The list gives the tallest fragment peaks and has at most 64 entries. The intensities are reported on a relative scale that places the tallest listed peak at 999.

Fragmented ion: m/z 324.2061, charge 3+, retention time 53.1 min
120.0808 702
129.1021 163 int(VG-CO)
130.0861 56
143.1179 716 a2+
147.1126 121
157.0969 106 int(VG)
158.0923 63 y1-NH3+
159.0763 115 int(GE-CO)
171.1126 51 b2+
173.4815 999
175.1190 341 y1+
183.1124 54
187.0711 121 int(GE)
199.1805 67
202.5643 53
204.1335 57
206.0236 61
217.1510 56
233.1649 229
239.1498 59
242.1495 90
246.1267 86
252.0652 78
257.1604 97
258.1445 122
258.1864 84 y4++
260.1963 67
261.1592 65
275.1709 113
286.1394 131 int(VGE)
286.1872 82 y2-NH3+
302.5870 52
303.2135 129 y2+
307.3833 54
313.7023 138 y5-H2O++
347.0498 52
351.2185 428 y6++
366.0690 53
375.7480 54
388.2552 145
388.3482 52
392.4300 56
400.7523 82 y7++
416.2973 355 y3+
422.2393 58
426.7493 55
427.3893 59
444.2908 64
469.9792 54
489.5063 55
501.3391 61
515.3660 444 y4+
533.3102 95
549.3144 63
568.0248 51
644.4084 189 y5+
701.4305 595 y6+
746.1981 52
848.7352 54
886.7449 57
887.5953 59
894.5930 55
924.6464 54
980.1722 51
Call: GLVGEVIKR - 99%
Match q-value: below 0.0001

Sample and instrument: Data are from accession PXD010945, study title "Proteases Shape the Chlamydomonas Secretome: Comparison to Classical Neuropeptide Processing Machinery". The sample is from Chlamydomonas reinhardtii. The peptides come from proteins digested with trypsin. Instrument: Orbitrap Fusion; fragmentation: HCD.